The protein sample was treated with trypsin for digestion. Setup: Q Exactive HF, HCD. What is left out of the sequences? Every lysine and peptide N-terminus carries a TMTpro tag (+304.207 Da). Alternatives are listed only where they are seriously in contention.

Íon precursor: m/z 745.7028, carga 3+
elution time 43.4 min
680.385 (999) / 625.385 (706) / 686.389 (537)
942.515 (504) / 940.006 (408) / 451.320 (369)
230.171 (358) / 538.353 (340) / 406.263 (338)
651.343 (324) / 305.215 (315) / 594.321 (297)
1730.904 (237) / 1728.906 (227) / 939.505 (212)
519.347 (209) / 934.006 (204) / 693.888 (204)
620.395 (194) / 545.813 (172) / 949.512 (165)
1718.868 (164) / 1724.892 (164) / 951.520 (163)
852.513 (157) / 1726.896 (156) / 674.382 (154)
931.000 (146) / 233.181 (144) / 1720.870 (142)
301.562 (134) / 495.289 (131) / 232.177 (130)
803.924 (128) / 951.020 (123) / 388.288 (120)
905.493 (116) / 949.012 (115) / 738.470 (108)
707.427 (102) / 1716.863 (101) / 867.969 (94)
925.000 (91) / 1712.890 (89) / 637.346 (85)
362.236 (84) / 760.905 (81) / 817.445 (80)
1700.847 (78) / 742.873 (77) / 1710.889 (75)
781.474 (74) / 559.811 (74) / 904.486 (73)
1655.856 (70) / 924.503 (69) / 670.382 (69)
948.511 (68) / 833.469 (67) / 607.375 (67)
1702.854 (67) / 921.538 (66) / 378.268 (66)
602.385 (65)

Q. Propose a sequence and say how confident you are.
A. TLTSGS[Phospho]RES[Phospho]NISSK - 0.90; or TLTS[Phospho]GSRES[Phospho]NISSK - 0.05
Too few site-determining ions to place the modification firmly.

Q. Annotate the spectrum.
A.
451.320 y1
538.353 y2
625.385 y3
738.470 y4
852.513 y5
406.263 b1
519.347 b2
620.395 b3
707.427 b4
607.375 y3-H2O
921.538 y6-H3PO4
602.385 b3-H2O
833.469 b6-H3PO4
495.289 b7-H3PO4++
559.811 b8-H3PO4++
378.268 a1
305.215 intact tag